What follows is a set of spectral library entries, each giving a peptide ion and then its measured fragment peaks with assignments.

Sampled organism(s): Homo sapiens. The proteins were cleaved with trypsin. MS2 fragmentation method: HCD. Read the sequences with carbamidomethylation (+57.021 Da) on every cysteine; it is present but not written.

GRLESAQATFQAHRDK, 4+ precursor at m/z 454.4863
(110.072, 26) = imm(H)
(120.081, 82) = imm(F)
(129.102, 34) = y1-18
(130.050, 13)
(131.081, 14) = SA-28 internal
(136.076, 11)
(147.112, 11) = y1
(159.076, 9) = SA internal
(165.102, 10)
(175.118, 11)
(197.103, 15) = b2-17
(200.102, 11) = AQ internal
(214.129, 14) = b2
(215.138, 41)
(221.128, 32)
(223.156, 12)
(239.161, 14)
(262.139, 10) = y2
(276.131, 11)
(284.662, 27)
(285.159, 10)
(293.668, 11)
(298.661, 15) = b6-18^2+
(307.664, 11) = b6^2+
(327.213, 11) = b3
(369.188, 10) = y6-17^2+
(383.214, 23)
(385.186, 12)
(389.532, 12)
(418.240, 25) = y3
(425.824, 9)
(427.207, 10)
(428.262, 28) = a4
(450.246, 13)
(451.238, 52) = y7^2+
(456.256, 57) = b4
(482.271, 15)
(493.261, 11) = QAHR internal
(498.244, 15)
(501.758, 79) = y8^2+
(511.271, 22)
(514.784, 13)
(515.293, 15) = a5
(525.278, 81) = b5-18
(528.265, 31) = y9-18^2+
(528.772, 37) = y9-18^2+ M+1
(537.278, 72) = y9^2+
(543.288, 100) = b5
(555.298, 40) = y4
(570.296, 12)
(583.295, 10)
(583.790, 30)
(586.329, 27) = a6
(592.298, 26) = y10-18^2+
(592.798, 53) = y10-17^2+
(596.312, 9) = b6-18
(608.318, 11) = y5-18
(614.327, 68) = b6
(626.333, 59) = y5
(631.349, 25)
(737.375, 10) = y6-17
(742.379, 12) = b7
(754.400, 34) = y6
(901.461, 10) = y7
How sure: confident, 99%

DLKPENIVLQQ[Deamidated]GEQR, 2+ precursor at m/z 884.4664
(129.102, 75)
(175.119, 2) = y1
(201.124, 7) = a2
(227.102, 2) = PE internal
(229.120, 2) = b2
(242.187, 2) = LK internal
(252.171, 2)
(303.177, 8) = y2
(339.202, 4) = b3-18
(341.147, 6) = PEN internal
(357.214, 4) = b3
(426.235, 5)
(454.226, 7) = PENI internal
(474.412, 1)
(489.242, 9) = y4
(553.298, 2) = PENIV internal
(583.307, 1) = b5
(618.283, 7) = y5
(666.388, 2)
(681.397, 1)
(697.348, 1) = b6
(706.363, 18) = y12^2+
(729.321, 1) = y6-17
(746.345, 11) = y6
(761.403, 1) = y13-18^2+
(761.903, 2) = y13-17^2+
(770.409, 22) = y13^2+
(793.408, 1) = b7-17
(810.433, 5) = b7
(818.456, 1)
(826.951, 13) = y14^2+
(831.937, 1)
(859.427, 20) = y7
(875.460, 4) = p-18^2+
(875.947, 9) = p-17^2+
(909.507, 4) = b8
(958.493, 24) = y8
(1071.577, 8) = y9
(1185.625, 10) = y10
(1314.660, 6) = y11
(1393.741, 1)
(1394.709, 4)
(1410.747, 1)
(1411.717, 100) = y12
How sure: confident, 98%